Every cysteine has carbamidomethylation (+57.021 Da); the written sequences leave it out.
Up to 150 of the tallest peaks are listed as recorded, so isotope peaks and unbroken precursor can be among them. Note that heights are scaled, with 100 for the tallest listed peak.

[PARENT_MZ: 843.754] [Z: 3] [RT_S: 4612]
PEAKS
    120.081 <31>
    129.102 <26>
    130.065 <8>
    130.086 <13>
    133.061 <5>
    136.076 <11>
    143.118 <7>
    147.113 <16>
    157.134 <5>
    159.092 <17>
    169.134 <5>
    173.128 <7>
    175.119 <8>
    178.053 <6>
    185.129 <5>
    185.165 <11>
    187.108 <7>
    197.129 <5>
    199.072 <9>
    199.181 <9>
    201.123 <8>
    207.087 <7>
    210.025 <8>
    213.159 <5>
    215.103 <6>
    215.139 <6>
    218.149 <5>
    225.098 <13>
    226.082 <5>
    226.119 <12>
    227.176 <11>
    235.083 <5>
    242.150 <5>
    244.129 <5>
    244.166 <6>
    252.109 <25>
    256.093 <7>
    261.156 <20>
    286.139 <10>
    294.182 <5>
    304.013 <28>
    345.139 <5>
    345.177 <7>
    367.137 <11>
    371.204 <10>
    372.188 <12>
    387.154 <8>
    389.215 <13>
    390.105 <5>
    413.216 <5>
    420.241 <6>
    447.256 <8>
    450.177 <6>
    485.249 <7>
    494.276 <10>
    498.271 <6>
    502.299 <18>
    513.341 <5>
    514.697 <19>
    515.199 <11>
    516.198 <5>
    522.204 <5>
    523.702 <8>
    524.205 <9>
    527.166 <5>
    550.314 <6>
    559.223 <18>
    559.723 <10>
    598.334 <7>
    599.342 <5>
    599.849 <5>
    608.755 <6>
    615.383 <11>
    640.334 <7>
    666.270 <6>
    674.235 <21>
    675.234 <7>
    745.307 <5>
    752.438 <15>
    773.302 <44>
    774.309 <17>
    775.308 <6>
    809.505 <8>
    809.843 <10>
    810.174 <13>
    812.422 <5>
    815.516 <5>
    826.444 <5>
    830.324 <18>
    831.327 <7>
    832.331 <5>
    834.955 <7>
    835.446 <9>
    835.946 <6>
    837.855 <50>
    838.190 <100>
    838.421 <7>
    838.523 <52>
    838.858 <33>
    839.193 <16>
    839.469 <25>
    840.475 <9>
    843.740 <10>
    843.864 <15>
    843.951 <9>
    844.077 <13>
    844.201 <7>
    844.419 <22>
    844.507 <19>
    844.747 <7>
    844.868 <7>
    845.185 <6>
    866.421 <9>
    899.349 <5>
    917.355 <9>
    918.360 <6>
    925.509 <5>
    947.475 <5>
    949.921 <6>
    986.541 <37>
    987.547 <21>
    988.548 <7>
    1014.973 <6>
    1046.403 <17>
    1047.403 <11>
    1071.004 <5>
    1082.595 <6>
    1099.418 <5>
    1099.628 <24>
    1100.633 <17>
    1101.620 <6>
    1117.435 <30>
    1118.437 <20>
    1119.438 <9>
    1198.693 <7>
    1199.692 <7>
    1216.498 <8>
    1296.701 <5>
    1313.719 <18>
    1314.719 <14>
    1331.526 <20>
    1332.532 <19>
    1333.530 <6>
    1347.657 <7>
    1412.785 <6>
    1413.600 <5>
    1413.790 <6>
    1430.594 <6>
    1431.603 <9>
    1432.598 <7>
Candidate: HNDCFVGSEAVDVIFSHLIQNK, probability 90%
Mods: only the fixed ones; Elemental formula: C111H169N31O35S; Theoretical neutral mass: 2528.2118 Da; Intensity explained: 61%; Bonds covered: 20 of 21; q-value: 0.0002; Taxon: Homo sapiens; Precursor neutral mass: 2528.240 Da
Ion assignments:
immonium F	120.081
y1-H2O	129.102
y1-NH3	130.086
y1	147.113
internal VI-CO	185.165
internal VD-CO	187.108
internal LI-CO	199.181
internal SH-H2O	207.087
internal VI	213.159
internal VD	215.103
internal SH	225.098
internal LI	227.176
b2-NH3	235.083
internal IQ	242.150
y2-NH3	244.129
b2	252.109
y2	261.156
internal AVD	286.139
internal GSEA	345.139
b3	367.137
y3-H2O	371.204
y3-NH3	372.188
b6++	387.154
y3	389.215
internal NDC	390.105
y7++	420.241
internal VIFS	447.256
b8-H2O++	450.177
internal IFSH	485.249
y4	502.299
b9-H2O++	514.697
b9-H2O++ isotope	515.199
internal DCFV	522.204
b9++	523.702
b9++ isotope	524.205
b4	527.166
y9++	550.314
b10++	559.223
b10++ isotope	559.723
y10++	599.849
b11++	608.755
y5	615.383
b12++	666.270
b5	674.235
b5 isotope	675.234
a6	745.307
y6	752.438
b6	773.302
b6 isotope	774.309
b6 2nd isotope	775.308
b7	830.324
b7 isotope	831.327
b7 2nd isotope	832.331
y7	839.469
y7 isotope	840.475
parent+++	843.740
parent+++ isotope	844.077
parent+++ 2nd isotope	844.419
parent+++ 3rd isotope	844.747
b8-H2O	899.349
b8	917.355
b8 isotope	918.360
y8	986.541
y8 isotope	987.547
y8 2nd isotope	988.548
b9	1046.403
b9 isotope	1047.403
b19++	1071.004
y9-NH3	1082.595
b10-H2O	1099.418
y9	1099.628
y9 isotope	1100.633
b10	1117.435
b10 isotope	1118.437
b10 2nd isotope	1119.438
y10	1198.693
y10 isotope	1199.692
b11	1216.498
y11-NH3	1296.701
y11	1313.719
y11 isotope	1314.719
b12	1331.526
b12 isotope	1332.532
b12 2nd isotope	1333.530
y12	1412.785
y12 isotope	1413.790
b13	1430.594
b13 isotope	1431.603
b13 2nd isotope	1432.598

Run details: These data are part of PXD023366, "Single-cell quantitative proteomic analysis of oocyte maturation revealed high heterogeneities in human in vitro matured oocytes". Origin (species): Homo sapiens. Recorded for this sample: material: oocyte (single cell); time: metaphase II; treatment: in vivo maturation. Protease: trypsin. Tandem mass spectra were obtained on Q Exactive HF by means of HCD fragmentation.